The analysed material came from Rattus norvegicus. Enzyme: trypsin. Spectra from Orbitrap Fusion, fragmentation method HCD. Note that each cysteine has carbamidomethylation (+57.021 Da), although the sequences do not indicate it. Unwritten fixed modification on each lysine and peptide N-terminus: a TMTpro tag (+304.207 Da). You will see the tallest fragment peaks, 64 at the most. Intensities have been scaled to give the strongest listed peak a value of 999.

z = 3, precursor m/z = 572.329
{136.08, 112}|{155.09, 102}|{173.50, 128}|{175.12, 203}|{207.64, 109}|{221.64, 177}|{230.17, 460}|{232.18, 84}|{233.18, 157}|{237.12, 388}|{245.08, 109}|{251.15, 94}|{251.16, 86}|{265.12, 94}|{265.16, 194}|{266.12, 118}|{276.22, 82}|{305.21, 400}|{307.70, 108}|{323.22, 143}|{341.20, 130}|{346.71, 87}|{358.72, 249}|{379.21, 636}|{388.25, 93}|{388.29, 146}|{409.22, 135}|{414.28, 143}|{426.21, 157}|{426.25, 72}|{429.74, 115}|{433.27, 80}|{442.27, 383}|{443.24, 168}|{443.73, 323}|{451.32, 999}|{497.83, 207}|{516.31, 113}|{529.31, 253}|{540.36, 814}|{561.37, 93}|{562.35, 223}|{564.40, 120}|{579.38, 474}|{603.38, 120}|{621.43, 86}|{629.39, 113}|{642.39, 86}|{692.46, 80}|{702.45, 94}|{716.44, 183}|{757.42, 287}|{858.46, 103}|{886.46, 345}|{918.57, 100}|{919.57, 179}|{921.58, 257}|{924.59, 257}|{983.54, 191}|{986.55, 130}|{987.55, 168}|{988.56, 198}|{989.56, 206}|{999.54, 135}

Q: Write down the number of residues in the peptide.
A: A total of 9 residues.

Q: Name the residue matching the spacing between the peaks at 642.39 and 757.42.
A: The step is 115.03; aspartate (D) has residue mass 115.03 and matches it.

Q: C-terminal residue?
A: Lysine, i.e. K.

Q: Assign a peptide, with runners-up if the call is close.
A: {"HSIDELHQK": "confident"}

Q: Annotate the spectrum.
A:
  221.64 b1++
  265.16 b2++
  305.21 intact tag
  358.72 y3++
  379.21 b4++
  414.28 a1
  442.27 b1
  443.73 b5++
  451.32 y1
  529.31 b2
  561.37 y2-H2O
  562.35 y2-NH3
  579.38 y2
  642.39 b3
  716.44 y3
  757.42 b4
  858.46 a5
  886.46 b5
  999.54 b6

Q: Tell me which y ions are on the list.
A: y1, y2 and y3.

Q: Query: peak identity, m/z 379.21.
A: The peak at m/z 379.21 is assigned to b4++, which represents the first 4 residues (HSID), charge 2+.